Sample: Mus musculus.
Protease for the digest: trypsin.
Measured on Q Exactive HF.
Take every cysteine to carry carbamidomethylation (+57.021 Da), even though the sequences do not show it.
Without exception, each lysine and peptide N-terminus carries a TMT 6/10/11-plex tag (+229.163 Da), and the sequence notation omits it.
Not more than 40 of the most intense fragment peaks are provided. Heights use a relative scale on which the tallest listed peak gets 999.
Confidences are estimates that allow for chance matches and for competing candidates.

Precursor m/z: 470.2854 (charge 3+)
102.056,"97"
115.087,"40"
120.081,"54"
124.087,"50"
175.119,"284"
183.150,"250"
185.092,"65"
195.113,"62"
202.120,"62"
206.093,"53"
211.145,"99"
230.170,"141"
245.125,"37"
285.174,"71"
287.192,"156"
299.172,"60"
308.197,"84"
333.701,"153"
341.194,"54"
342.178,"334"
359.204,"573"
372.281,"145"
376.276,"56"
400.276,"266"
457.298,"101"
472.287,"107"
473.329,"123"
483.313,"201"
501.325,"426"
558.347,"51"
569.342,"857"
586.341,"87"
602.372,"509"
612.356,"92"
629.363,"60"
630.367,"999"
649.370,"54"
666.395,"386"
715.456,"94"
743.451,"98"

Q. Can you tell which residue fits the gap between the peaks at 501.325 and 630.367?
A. The distance between the peaks is 129.042, which fits the residue mass of glutamate (E), 129.043.

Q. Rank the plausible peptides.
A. GLTEIPPIPSR (prob. 0.99)

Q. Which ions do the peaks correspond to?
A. Imm-E (102.056), y1 (175.119), int(IP-CO) (183.150), int(PS) (185.092), int(PP) (195.113), int(IP) (211.145), tag ion (230.170), y2-NH3 (245.125), y5 2+ (285.174), b1 (287.192), int(IPP) (308.197), y6 2+ (333.701), y3-H2O (341.194), y3-NH3 (342.178), y3 (359.204), a2 (372.281), b2 (400.276), y4 (472.287), a3 (473.329), b3-H2O (483.313), b3 (501.325), y5 (569.342), a4 (602.372), b4-H2O (612.356), b4 (630.367), y6-NH3 (649.370), y6 (666.395), a5 (715.456), b5 (743.451)